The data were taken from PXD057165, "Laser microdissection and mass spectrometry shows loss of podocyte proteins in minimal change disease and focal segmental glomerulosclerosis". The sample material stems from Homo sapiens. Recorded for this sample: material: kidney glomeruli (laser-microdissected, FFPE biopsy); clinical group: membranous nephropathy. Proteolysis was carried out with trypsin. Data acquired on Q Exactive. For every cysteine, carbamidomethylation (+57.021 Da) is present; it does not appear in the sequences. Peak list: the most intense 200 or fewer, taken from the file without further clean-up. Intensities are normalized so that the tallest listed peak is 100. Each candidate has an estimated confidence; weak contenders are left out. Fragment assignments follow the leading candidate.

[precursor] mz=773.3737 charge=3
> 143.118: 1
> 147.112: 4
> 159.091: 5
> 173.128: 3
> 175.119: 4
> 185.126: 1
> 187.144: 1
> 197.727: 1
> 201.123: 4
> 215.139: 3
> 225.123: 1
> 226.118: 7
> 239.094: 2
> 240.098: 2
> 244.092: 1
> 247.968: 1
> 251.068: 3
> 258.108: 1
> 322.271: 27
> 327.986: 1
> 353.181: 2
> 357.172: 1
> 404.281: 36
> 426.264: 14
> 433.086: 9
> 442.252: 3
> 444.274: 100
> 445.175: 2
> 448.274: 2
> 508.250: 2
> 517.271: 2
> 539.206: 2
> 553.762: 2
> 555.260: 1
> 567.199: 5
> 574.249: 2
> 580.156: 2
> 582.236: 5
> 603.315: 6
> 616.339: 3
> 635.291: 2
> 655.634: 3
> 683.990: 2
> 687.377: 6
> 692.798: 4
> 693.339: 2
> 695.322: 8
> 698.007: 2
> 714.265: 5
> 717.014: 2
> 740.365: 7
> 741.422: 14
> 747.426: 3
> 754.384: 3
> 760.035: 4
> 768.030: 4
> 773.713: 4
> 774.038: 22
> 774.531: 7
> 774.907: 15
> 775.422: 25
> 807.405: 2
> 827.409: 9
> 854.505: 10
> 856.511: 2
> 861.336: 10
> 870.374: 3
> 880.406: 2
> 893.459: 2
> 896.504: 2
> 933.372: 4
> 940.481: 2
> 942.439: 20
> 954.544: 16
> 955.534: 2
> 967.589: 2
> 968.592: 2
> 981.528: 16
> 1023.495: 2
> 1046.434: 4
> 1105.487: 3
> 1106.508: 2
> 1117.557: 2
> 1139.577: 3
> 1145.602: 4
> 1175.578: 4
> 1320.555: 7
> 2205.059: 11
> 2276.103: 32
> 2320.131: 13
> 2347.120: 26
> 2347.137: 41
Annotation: 147.112 y_1; 159.091 imm. W; 448.274 y_4; 539.206 a_5; 567.199 b_5; 714.265 b_6; 747.426 y_6; 861.336 b_7; 870.374 b_14-H2O^2; 981.528 y_8; 1046.434 b_9; 1320.555 b_11-NH3
Best hit: (-17.03)-QGTCHFFANKYSFWLTTVK
P(correct): 90%
Modified residues: cyclisation to pyroglutamate on the N-terminus
Elemental formula: C110H152N26O28S
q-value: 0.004
Protein match: Collagen alpha-4(IV) chain (COL4A4, P53420)
Protein's organism: Homo sapiens